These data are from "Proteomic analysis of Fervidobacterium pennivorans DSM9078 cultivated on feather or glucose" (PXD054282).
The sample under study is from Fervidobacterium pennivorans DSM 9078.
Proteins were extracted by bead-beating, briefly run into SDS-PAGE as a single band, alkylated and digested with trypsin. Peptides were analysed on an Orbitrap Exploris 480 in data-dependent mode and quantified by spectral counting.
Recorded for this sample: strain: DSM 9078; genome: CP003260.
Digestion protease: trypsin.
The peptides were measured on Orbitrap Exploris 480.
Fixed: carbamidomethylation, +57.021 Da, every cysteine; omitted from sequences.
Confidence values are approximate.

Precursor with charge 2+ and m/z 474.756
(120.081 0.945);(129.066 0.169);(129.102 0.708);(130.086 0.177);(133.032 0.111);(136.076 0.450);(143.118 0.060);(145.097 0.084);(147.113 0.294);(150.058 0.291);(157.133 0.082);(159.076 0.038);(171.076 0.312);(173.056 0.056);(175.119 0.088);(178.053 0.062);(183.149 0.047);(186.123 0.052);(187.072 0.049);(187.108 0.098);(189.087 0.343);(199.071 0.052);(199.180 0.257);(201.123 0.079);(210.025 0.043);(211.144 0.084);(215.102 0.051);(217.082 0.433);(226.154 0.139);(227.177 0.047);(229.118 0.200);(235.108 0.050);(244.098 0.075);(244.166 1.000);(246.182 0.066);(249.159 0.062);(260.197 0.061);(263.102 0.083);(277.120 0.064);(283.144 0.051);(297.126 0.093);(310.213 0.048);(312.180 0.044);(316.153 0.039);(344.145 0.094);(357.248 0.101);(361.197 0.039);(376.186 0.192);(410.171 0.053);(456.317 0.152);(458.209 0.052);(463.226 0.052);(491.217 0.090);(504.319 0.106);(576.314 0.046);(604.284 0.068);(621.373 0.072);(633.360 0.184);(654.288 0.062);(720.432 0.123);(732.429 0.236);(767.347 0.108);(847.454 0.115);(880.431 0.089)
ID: TDVEFLPK (99%)
Elemental formula: C44H69N9O14 | Theoretical neutral mass: 947.4964 Da | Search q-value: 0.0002 | Source protein: Molecular chaperone (Small heat shock protein) (Ferpe_0340, H9UAD8) | Species: Fervidobacterium pennivorans | Neutral mass: 947.497 Da | Order not shown by the fragments: none
Assigned peaks:
(120.081 0.945) "immonium F";(129.066 0.169) "unassigned";(129.102 0.708) "y1-H2O";(130.086 0.177) "y1-NH3";(133.032 0.111) "unassigned";(136.076 0.450) "unassigned";(143.118 0.060) "unassigned";(145.097 0.084) "unassigned";(147.113 0.294) "y1";(150.058 0.291) "unassigned";(157.133 0.082) "unassigned";(159.076 0.038) "unassigned";(171.076 0.312) "unassigned";(173.056 0.056) "unassigned";(175.119 0.088) "unassigned";(178.053 0.062) "unassigned";(183.149 0.047) "LP-CO internal";(186.123 0.052) "unassigned";(187.072 0.049) "unassigned";(187.108 0.098) "DV-CO internal";(189.087 0.343) "a2";(199.071 0.052) "b2-H2O";(199.180 0.257) "unassigned";(201.123 0.079) "VE-CO internal";(210.025 0.043) "unassigned";(211.144 0.084) "LP internal";(215.102 0.051) "DV internal";(217.082 0.433) "b2";(226.154 0.139) "y2-H2O";(227.177 0.047) "unassigned";(229.118 0.200) "VE internal";(235.108 0.050) "unassigned";(244.098 0.075) "unassigned";(244.166 1.000) "y2";(246.182 0.066) "unassigned";(249.159 0.062) "unassigned";(260.197 0.061) "unassigned";(263.102 0.083) "unassigned";(277.120 0.064) "EF internal";(283.144 0.051) "unassigned";(297.126 0.093) "unassigned";(310.213 0.048) "unassigned";(312.180 0.044) "unassigned";(316.153 0.039) "b3";(344.145 0.094) "DVE internal";(357.248 0.101) "y3";(361.197 0.039) "unassigned";(376.186 0.192) "VEF internal";(410.171 0.053) "unassigned";(456.317 0.152) "unassigned";(458.209 0.052) "unassigned";(463.226 0.052) "unassigned";(491.217 0.090) "DVEF internal";(504.319 0.106) "y4";(576.314 0.046) "unassigned";(604.284 0.068) "unassigned";(621.373 0.072) "unassigned";(633.360 0.184) "y5";(654.288 0.062) "unassigned";(720.432 0.123) "unassigned";(732.429 0.236) "y6";(767.347 0.108) "unassigned";(847.454 0.115) "y7";(880.431 0.089) "unassigned"